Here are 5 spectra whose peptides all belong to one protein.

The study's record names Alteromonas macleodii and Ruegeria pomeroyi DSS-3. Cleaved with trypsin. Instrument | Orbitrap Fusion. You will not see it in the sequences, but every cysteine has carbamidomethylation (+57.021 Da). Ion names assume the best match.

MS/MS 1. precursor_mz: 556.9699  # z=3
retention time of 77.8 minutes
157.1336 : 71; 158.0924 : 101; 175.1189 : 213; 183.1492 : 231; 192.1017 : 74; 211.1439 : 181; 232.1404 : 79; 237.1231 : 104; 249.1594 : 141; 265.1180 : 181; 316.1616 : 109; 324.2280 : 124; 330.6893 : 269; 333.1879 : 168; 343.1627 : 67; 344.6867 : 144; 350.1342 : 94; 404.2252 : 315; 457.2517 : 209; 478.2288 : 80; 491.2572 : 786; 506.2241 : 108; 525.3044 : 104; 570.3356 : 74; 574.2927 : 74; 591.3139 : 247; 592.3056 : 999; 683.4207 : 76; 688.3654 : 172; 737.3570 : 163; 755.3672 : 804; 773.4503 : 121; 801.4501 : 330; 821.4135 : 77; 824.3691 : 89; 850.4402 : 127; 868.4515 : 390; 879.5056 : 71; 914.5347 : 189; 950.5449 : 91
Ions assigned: 175.1189: y1 +R, 232.1404: y2 +G, 333.1879: y3 +T, 404.2252: y4 +A, 491.2572: y5 +S, 592.3056: y6 +T, 755.3672: y7 +Y, 868.4515: y8 +L, 591.3139: b5, 688.3654: b6 +P, 344.6867: b6++, 801.4501: b7 +I, 914.5347: b8 +L, 158.0924: y1-NH3, 316.1616: y3-NH3, 737.3570: y7-H2O, 850.4402: y8-H2O, 574.2927: b5-NH3, 773.4503: a7, 183.1492: internal PI-CO, 211.1439: internal PI, 237.1231: internal YT-CO, 265.1180: internal YT, 324.2280: internal PIL, 350.1342: internal DAY, 478.2288: internal KDAY
Best match: LKDAYPILYTSATGR
Estimated probability: 0.99

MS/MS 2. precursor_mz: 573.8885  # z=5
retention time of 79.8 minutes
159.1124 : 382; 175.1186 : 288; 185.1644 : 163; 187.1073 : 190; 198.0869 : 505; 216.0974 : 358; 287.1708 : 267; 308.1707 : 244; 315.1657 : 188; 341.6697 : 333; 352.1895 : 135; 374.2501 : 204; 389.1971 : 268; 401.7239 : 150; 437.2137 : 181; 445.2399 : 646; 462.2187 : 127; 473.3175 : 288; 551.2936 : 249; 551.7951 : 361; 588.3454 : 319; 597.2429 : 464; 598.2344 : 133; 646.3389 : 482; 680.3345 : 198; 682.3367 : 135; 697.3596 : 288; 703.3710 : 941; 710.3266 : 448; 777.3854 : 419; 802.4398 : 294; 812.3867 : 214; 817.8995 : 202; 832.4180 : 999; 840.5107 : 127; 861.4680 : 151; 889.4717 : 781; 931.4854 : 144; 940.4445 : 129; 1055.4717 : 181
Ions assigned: 175.1186: y1 +R, 374.2501: y3 +AK, 473.3175: y4 +V, 588.3454: y5 +D, 703.3710: y6 +D, 352.1895: y6++, 802.4398: y7 +V, 401.7239: y7++, 889.4717: y8 +S, 445.2399: y8++, 551.7951: y11++ +GGV, 308.1707: b3 +VAH, 437.2137: b4 +E, 597.2429: b5 +C, 710.3266: b6 +I, 817.8995: b14++, 682.3367: a6, 159.1124: internal VS-CO, 187.1073: internal VS
Best match: VAHECILDTRPLNDEGGVSVDDVAKR
Estimated probability: 0.99

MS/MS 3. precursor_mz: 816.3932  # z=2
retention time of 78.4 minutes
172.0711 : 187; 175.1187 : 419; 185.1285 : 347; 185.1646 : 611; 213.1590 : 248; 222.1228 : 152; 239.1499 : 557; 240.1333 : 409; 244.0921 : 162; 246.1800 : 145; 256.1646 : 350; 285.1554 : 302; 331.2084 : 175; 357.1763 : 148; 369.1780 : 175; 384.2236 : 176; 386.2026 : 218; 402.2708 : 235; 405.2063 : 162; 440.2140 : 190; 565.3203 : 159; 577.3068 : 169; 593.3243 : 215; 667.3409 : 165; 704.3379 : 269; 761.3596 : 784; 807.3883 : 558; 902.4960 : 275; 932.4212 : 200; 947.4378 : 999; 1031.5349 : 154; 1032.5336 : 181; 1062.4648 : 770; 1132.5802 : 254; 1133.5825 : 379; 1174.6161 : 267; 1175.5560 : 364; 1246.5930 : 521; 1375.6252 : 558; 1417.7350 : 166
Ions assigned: 175.1187: y1 +R, 405.2063: y3 +TE, 704.3379: y6 +PAM, 761.3596: y7 +G, 947.4378: y8 +W, 1062.4648: y9 +D, 1175.5560: y10 +L, 1246.5930: y11 +A, 1375.6252: y12 +E, 386.2026: b3 +QKE, 239.1499: b2-H2O, 240.1333: b2-NH3, 369.1780: b3-NH3, 440.2140: b4-NH3, 667.3409: b6-H2O, 807.3883: precursor-H2O++, 185.1285: internal AL
Best match: QKEALDWGPAMTER
Estimated probability: 0.99

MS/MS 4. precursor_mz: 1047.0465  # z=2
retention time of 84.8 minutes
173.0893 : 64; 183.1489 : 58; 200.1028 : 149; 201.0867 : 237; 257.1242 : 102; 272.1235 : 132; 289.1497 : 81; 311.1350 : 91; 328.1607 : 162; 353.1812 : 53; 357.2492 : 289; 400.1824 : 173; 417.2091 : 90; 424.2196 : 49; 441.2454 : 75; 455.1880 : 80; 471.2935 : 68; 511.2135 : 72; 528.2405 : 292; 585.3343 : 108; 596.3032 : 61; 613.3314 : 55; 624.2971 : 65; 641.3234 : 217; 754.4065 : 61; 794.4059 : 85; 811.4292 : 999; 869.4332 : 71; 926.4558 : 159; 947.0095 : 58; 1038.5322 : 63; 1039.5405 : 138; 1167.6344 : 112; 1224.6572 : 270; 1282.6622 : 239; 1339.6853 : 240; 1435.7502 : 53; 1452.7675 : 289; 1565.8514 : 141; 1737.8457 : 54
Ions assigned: 357.2492: y3 +PLK, 471.2935: y4 +N, 585.3343: y5 +N, 811.4292: y7 +PE, 1039.5405: y9 +ID, 1224.6572: y11 +GK, 1339.6853: y12 +D, 1452.7675: y13 +I, 1565.8514: y14 +I, 947.0095: y17++ +AQQ, 201.0867: b2 +AE, 272.1235: b3 +A, 400.1824: b4 +Q, 528.2405: b5 +Q, 641.3234: b6 +I, 754.4065: b7 +I, 869.4332: b8 +D, 926.4558: b9 +G, 1167.6344: b11 +KI, 1282.6622: b12 +D, 794.4059: y7-NH3, 1435.7502: y13-NH3, 511.2135: b5-NH3, 624.2971: b6-NH3, 173.0893: a2, 613.3314: a6, 1038.5322: precursor-NH3++, 200.1028: internal AQ, 257.1242: internal QQ, 328.1607: internal AQQ, 441.2454: internal AQQI, 455.1880: internal PENN
Best match: AEAQQIIDGKIDPENNPLK
Estimated probability: 0.99

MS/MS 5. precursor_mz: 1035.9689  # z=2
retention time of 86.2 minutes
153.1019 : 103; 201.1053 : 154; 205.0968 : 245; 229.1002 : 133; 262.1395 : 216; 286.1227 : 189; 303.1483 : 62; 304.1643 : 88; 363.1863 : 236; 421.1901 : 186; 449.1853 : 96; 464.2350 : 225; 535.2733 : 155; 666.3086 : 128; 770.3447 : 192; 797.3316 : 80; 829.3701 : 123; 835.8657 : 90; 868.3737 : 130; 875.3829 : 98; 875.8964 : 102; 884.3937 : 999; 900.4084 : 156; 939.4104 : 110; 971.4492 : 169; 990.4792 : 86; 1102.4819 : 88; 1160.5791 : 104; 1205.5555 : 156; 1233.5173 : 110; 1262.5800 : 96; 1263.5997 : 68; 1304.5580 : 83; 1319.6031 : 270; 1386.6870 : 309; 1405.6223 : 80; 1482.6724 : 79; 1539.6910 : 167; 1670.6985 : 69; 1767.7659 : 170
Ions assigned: 262.1395: y2 +DK, 363.1863: y3 +T, 464.2350: y4 +T, 535.2733: y5 +A, 666.3086: y6 +M, 829.3701: y7 +Y, 900.4084: y8 +A, 971.4492: y9 +A, 1205.5555: y11 +PH, 1262.5800: y12 +G, 1319.6031: y13 +G, 1482.6724: y14 +Y, 1539.6910: y15 +G, 770.3447: y15++, 835.8657: y16++ +M, 1767.7659: y17 +P, 884.3937: y17++, 205.0968: b2 +FG, 304.1643: b3 +V, 1405.6223: b14, 875.3829: y17-H2O++, 201.1053: internal PM-CO, 229.1002: internal PM, 286.1227: internal PMG, 449.1853: internal PMGY
Best match: FGVPMGYGGPHAAYMATTDK
Estimated probability: 0.99

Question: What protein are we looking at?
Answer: Glycine dehydrogenase (decarboxylating) (gcvP, Q5LLG8, Ruegeria pomeroyi).

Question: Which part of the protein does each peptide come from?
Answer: QKEALDWGPAMTER (52-65), FGVPMGYGGPHAAYMATTDK (273-292), LKDAYPILYTSATGR (785-799), VAHECILDTRPLNDEGGVSVDDVAKR (800-825), AEAQQIIDGKIDPENNPLK (869-887).

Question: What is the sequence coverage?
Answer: 94/952 residues (10%).